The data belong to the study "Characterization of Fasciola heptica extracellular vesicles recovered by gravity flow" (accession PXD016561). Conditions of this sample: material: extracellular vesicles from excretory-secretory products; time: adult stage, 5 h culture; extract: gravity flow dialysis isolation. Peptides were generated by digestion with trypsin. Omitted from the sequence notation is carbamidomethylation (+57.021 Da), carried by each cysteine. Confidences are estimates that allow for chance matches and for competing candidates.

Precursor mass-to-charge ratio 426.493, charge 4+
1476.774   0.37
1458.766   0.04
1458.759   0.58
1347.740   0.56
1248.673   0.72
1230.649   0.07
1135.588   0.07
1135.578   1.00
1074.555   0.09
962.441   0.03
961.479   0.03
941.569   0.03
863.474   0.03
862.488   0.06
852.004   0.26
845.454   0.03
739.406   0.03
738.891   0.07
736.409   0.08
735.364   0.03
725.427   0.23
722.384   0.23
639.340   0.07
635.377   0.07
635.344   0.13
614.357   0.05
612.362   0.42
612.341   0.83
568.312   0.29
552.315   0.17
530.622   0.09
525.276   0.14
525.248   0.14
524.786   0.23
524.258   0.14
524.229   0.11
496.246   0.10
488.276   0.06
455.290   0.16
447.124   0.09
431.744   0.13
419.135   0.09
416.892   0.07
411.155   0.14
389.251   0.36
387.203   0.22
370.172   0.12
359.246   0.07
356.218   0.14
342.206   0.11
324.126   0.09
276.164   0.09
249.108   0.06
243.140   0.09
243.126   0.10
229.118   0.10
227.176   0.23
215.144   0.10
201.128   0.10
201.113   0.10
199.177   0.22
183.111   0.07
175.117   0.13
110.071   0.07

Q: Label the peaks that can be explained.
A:
H immonium: 110.071
y1: 175.117
a2: 199.177
b2: 227.176
internal EV: 229.118
b3: 356.218
y3-17: 370.172
y3: 387.203
y11(3+): 416.892
y7(2+): 431.744
b4: 455.290
y9(2+): 524.786
y14(3+): 530.622
y5: 612.341
y6: 725.427
y13(2+): 738.891
y7-17: 845.454
y7: 862.488
y10: 1135.588
y11-18: 1230.649
y11: 1248.673
y12: 1347.740
y13-18: 1458.766
y13: 1476.774

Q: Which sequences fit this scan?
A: LLEVISGEHLPKPDR, probability 0.99

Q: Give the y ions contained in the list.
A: y1, y3, y5, y6, y7, y9, y10, y11, y12, y13 and y14.